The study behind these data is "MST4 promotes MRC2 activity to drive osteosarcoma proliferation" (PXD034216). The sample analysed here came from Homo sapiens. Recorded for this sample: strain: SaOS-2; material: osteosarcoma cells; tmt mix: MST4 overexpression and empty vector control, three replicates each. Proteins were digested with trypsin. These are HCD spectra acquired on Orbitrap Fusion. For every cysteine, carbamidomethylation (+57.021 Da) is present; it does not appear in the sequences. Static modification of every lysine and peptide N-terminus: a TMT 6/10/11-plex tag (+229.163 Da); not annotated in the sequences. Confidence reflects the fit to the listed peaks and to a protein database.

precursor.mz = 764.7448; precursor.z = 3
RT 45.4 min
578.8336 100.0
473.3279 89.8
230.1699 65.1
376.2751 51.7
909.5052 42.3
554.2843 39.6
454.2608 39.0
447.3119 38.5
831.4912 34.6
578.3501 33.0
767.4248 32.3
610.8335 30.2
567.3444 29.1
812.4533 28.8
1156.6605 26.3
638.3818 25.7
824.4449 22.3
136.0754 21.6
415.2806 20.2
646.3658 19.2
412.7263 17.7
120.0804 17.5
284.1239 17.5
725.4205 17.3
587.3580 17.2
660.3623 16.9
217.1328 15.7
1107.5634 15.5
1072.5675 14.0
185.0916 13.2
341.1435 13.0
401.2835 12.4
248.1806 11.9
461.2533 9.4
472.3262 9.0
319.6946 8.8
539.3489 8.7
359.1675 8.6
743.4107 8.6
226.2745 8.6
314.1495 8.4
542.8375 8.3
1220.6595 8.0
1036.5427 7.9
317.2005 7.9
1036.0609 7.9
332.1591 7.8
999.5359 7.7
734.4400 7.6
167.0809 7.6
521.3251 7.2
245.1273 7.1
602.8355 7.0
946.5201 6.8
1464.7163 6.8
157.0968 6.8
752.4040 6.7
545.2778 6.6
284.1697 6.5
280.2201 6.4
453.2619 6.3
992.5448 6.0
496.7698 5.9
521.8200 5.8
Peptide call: KLEM[Oxidation]EDYPSFMAK
Confidence in the match: very strong, 99%
Competing matches: n/a
Formula: C95[13C]12H169N18[15N]3O29S2
Mass error: -1.1 ppm
Share of listed intensity explained: 36%
Cleavages seen: 8 of 12
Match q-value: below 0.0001
Source protein: Protein AATF (AATF, Q9NY61)
Species: Homo sapiens
Residues whose order the peaks leave open: K1-E3, M4-D6
Fragment matches:
immonium F: 120.0804
immonium Y: 136.0754
intact tag: 230.1699
int(PSF-H2O): 314.1495
int(PSF): 332.1591
y1: 376.2751
b3 2+: 415.2806
y2: 447.3119
y3: 578.3501
b6 2+: 610.8335
y4: 725.4205
prec-CH4SO 3+: 743.4107
y5: 812.4533
y6: 909.5052
y7: 1072.5675
b6-CH4SO: 1156.6605
b6: 1220.6595